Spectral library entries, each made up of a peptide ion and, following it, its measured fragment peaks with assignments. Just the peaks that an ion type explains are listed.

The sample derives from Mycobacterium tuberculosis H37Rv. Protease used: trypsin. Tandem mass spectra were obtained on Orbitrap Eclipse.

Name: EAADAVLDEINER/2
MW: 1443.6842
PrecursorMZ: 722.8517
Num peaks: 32
159.077 5 AD-CO internal
173.092 16 a2
175.119 14 y1
183.077 8 b2-H2O
187.072 11 AD internal
201.087 13 b2
229.119 3 LD internal
254.114 5 b3-H2O
258.109 18 AAD internal
272.125 4 b3
286.142 3 DAV internal
304.163 4 y2
329.147 6 AADA internal
357.179 4 EIN internal
358.163 5 LDE internal
369.142 33 b4-H2O
387.153 12 b4
401.179 8 y3-NH3
418.207 9 y3
430.196 3 a5
440.180 17 b5-H2O
458.191 8 b5
531.292 17 y4
642.324 5 y5-H2O
660.335 48 y5
775.361 48 y6
871.421 3 y7-NH3
888.445 100 y7
987.514 45 y8
1058.551 26 y9
1173.577 20 y10
1244.615 10 y11
Probability correct: 99%

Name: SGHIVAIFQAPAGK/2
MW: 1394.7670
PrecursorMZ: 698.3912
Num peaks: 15
110.071 29 immonium H
120.081 55 immonium F
129.102 22 y1-H2O
143.118 43 VA-CO internal
171.113 26 VA internal
204.134 20 y2
282.121 100 b3
372.225 80 y4
395.205 55 b4
443.262 24 y5
494.273 26 b5
565.311 31 b6
678.397 17 b7
718.389 20 y7
902.511 39 y9
Probability correct: 99%

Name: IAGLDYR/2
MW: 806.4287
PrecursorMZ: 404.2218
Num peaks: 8
136.076 68 immonium Y
157.134 19 a2
158.093 42 y1-NH3
175.119 100 y1
321.156 9 y2-NH3
338.183 72 y2
623.314 27 y5
694.351 41 y6
Probability correct: 95%

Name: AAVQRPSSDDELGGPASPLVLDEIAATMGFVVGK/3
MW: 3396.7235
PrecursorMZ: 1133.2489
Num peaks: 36
183.149 36 PL-CO internal
204.134 61 y2
211.144 44 PL internal
238.119 23 PAS-H2O internal
256.130 30 PAS internal
298.177 23 SPL internal
303.203 53 y3
310.213 37 PLV internal
358.162 17 DEL internal
402.273 38 y4
423.297 16 PLVL internal
526.311 50 b5
538.325 29 PLVLD internal
606.362 50 y6
667.367 21 PLVLDE internal
692.331 25 b14^2
737.404 40 y7
810.888 21 b17-H2O^2
811.388 26 b17-H2O^2 isotope
819.895 29 b17^2
838.451 52 y8
909.488 70 y9
912.457 27 b9
924.962 17 b19^2
980.525 96 y10
1027.481 47 b10
1093.605 36 y11
1156.524 54 b11
1222.653 32 y12
1241.607 24 a12
1269.609 75 b12
1326.630 64 b13
1337.677 46 y13
1383.652 100 b14
1450.765 43 y14
1638.776 24 b17
Probability correct: 99%